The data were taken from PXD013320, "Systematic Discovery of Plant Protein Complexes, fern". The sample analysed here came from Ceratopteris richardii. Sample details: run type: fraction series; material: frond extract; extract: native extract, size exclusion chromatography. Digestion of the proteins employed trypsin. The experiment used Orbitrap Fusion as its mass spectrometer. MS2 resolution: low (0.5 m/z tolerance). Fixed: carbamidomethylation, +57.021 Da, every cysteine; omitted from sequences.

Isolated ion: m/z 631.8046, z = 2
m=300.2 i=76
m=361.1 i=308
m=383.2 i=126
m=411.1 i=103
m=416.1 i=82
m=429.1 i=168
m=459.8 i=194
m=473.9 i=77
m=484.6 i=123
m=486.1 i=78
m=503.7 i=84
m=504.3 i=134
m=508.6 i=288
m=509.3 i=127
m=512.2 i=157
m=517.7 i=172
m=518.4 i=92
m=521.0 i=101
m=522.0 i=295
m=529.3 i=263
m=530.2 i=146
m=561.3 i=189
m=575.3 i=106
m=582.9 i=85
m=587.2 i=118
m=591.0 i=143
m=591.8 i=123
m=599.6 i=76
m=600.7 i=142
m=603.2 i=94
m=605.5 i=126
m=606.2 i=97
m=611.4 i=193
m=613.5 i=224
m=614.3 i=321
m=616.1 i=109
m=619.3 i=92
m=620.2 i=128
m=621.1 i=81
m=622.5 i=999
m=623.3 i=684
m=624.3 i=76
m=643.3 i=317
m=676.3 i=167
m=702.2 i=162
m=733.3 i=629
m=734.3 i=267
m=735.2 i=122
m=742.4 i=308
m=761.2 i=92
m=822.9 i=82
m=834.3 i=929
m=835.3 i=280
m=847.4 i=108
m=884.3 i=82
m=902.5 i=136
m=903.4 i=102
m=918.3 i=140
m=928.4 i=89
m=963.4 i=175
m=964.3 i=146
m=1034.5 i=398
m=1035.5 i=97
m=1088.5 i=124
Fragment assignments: y2 +WR 361.1 | y4 +TV 561.3 | y5 +D 676.3 | y6 +G 733.3 | y7 +T 834.3 | y8 +E 963.4 | y9 +A 1034.5 | y9++ 517.7 | y10++ +D 575.3 | b3 +LDA 300.2 | b4 +E 429.1 | b6 +TG 587.2 | b7 +D 702.2 | b9 +TV 902.5 | b10 +W 1088.5 | b4-H2O 411.1 | b5-H2O 512.2 | b9-H2O 884.3 | parent-H2O++ 622.5 | y6 isotope 734.3 | y7 isotope 835.3 | y9 isotope 1035.5
Interpretation: LDAETGDTVWR
Estimated probability: 0.99
Formula: C54H83N15O20
Calculated mass: 1261.5939 Da
Error: +0.6 ppm
Cleavages seen: 9 of 10
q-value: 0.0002
Protein match: Pyrrolo-quinoline quinone repeat domain-containing protein (KP509_09G015500, A0A8T2U5L0)
Position in protein: 225-235
Protein's organism: Ceratopteris richardii
Observed mass: 1261.595 Da